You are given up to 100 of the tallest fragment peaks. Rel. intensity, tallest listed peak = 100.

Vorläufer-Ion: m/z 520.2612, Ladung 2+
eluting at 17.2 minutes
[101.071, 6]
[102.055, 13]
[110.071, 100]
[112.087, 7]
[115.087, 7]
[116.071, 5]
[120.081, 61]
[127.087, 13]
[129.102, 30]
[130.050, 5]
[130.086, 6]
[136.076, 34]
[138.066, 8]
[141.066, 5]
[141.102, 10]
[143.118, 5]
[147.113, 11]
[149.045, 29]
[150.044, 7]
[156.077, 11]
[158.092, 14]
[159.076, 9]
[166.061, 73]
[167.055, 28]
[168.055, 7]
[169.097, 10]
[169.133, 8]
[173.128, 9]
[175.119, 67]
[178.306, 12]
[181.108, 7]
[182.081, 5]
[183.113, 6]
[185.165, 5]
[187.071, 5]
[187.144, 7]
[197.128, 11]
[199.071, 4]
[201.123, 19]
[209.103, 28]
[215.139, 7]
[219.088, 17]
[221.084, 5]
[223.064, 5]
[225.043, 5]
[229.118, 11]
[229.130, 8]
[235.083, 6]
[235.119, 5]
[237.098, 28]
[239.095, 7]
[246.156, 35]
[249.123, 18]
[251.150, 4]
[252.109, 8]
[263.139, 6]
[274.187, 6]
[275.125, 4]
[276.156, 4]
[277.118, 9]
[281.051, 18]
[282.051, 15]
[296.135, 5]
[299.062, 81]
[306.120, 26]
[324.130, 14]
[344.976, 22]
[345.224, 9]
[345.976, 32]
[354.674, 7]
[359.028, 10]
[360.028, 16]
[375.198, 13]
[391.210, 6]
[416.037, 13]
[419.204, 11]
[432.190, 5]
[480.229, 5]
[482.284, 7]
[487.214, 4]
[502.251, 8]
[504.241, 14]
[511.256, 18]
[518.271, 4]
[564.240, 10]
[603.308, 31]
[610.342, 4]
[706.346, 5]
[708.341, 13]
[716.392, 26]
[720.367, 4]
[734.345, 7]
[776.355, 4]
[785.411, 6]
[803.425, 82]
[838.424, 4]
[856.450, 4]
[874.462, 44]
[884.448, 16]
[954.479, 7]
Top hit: (fo)-HASLVEEAR (highly likely, 90%)
Elemental formula: C43H70N14O16
Monoisotopic mass: 1038.5094 Da
Mass error: -1.5 ppm
Bond coverage: 8 of 8
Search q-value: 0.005
Precursor neutral mass: 1038.508 Da
Matched peaks: 102.055 = Imm-E, 110.071 = Imm-H, 112.087 = Imm-R-NH3, 138.066 = a1, 141.066 = AS-H2O internal, 158.092 = y1-NH3, 159.076 = AS internal, 166.061 = b1, 173.128 = SL-CO internal, 175.119 = y1, 183.113 = SL-H2O internal, 201.123 = SL internal, 209.103 = a2, 219.088 = b2-H2O, 229.118 = VE internal, 229.130 = y2-NH3, 237.098 = b2, 246.156 = y2, 296.135 = a3, 306.120 = b3-H2O, 324.130 = b3, 375.198 = y3, 419.204 = b4-H2O, 487.214 = y4-NH3, 504.241 = y4, 511.256 = parent-H2O++, 518.271 = b5-H2O, 603.308 = y5, 716.392 = y6, 776.355 = b7-H2O, 785.411 = y7-H2O, 803.425 = y7, 856.450 = y8-H2O, 874.462 = y8

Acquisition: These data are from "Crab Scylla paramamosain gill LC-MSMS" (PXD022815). organism=Scylla paramamosain. Digest: trypsin. Instrument used: Orbitrap Fusion Lumos. Fragmentation used: HCD.